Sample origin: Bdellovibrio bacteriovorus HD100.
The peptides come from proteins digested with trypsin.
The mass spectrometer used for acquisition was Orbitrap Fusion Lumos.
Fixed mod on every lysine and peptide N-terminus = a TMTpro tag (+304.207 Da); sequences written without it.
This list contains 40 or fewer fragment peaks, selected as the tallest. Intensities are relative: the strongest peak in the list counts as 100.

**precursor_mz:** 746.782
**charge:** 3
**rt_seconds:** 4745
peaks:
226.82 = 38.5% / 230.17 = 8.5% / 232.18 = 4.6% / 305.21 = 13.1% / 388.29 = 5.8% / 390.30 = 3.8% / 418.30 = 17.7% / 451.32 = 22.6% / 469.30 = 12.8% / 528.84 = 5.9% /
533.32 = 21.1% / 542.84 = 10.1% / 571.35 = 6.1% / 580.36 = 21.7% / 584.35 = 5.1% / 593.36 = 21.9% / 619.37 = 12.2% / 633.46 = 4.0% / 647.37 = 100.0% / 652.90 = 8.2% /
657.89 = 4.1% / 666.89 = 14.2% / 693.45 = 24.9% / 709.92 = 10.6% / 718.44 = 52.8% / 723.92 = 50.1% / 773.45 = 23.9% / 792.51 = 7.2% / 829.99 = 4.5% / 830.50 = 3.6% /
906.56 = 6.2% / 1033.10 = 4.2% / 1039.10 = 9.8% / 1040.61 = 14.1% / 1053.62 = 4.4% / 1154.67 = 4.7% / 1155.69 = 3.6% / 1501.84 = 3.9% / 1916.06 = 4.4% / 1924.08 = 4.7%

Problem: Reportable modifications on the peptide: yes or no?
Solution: No, there is none to report.

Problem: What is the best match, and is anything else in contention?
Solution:
1) KAEFTFNVLEK: 99%

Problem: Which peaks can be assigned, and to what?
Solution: 305.21 is intact tag, 451.32 is y1, 469.30 is b3++, 542.84 is b4++, 580.36 is y2, 584.35 is b5-H2O++, 593.36 is b5++, 657.89 is b6-H2O++, 666.89 is b6++, 693.45 is y3, 723.92 is b7++, 773.45 is b8++, 792.51 is y4, 829.99 is b9++, 906.56 is y5, 1053.62 is y6, 1154.67 is y7

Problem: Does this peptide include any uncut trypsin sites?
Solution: 1 found, after K1.

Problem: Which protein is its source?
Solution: Sensory/regulatory protein RpfC (hik, Q6MJD1), residues 224 to 234.

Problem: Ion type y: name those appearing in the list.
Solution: y1, y2, y3, y4, y5, y6 and y7.